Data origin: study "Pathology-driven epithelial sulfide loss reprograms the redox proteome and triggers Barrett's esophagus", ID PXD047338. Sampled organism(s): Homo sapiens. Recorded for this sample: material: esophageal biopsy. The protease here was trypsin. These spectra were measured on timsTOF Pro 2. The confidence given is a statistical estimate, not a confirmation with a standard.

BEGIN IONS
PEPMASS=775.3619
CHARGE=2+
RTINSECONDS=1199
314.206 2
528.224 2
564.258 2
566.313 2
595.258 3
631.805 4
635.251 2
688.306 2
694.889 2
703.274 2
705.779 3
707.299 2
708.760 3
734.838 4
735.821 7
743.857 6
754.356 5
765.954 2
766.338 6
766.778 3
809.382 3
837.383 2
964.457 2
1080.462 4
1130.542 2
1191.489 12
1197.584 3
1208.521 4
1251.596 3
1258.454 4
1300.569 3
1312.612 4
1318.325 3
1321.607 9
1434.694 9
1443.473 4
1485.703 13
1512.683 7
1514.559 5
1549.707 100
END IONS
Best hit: DLIQDQNM(ox)DEKGK
ID confidence: strong, 90%
Elemental formula: C62H104N18O26S
Precursor mass error: +0.2 ppm
Explained intensity: 17%
From protein: Pinin (PNN, Q9H307)
Location: 127-139
Measured neutral mass: 1548.709 Da
Peak labels: a3 at 314.206 | b7-H2O at 809.382 | y7 at 837.383 | y9 at 1080.462 | y10-NH3 at 1191.489 | y10 at 1208.521 | y11 at 1321.607 | y12 at 1434.694